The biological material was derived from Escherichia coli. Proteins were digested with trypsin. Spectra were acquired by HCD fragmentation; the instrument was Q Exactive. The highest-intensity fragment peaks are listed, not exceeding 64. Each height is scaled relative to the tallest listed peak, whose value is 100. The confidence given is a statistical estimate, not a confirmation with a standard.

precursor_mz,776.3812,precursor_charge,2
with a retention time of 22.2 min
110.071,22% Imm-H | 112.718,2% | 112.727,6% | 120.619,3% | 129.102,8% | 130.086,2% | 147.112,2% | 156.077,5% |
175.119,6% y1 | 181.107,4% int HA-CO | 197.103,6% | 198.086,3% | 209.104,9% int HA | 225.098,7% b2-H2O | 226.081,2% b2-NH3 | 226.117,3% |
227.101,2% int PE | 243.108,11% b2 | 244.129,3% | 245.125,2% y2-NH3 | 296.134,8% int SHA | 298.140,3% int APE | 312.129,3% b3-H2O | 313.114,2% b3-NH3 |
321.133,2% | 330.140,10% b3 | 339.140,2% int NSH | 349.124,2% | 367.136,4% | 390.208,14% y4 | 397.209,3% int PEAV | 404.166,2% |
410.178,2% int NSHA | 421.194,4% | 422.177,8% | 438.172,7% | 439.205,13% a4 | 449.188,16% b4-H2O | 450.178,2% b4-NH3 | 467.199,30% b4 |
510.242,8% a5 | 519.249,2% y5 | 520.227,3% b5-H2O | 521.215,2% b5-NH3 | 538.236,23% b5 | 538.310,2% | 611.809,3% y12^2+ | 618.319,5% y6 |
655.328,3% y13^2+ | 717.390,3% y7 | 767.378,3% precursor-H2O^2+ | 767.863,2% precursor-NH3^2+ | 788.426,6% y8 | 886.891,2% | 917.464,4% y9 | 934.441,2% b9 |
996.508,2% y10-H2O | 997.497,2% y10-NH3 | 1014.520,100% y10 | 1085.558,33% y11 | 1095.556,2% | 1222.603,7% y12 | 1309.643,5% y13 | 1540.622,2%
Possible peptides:
1) [Carbamidomethyl]-ANSHAPEAVVEGASR (fair)
Observed mass: 1550.748 Da